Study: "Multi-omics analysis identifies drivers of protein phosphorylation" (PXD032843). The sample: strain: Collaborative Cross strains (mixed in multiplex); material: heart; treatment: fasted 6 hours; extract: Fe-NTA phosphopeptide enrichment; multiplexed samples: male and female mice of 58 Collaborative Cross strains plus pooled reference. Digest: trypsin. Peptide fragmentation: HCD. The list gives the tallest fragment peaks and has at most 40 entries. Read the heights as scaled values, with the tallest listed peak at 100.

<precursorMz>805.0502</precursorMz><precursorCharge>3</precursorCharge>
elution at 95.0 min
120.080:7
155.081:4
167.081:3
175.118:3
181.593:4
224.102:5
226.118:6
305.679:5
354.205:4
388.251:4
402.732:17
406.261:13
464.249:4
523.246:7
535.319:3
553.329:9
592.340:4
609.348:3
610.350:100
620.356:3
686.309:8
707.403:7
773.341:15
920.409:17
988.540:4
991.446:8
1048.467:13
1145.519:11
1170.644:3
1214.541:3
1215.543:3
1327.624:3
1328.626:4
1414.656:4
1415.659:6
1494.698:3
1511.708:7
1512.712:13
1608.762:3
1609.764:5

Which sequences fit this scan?
(tmtpro)-TFGPPPSLS(ph)PGAFSYSSSSR (0.99)

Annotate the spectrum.
y1 = 175.12; y5 = 523.25; y6 = 686.31; y7 = 773.34; y8 = 920.41; y9 = 991.45; y10 = 1048.47; y11 = 1145.52; b1 = 406.26; b2 = 553.33; b3 = 610.35; b4 = 707.40; b7 = 988.54; y12-H3PO4 = 1214.54; y13-H3PO4 = 1327.62; y14-H3PO4 = 1414.66; y15-H3PO4 = 1511.71; y16-H3PO4 = 1608.76; b2-H2O = 535.32; b3-H2O = 592.34; b9-H3PO4 = 1170.64; int(GP) = 155.08; int(PGA) = 226.12; Imm-F = 120.08; y12-H3PO4 iso1 = 1215.54; y13-H3PO4 iso1 = 1328.63; y14-H3PO4 iso1 = 1415.66; y15-H3PO4 iso1 = 1512.71; y16-H3PO4 iso1 = 1609.76

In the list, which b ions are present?
b1, b2, b3, b4 and b7.

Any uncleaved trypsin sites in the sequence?
Missed cleavages: none.

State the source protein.
Peripherin (Prph, P15331), residues 27 to 46.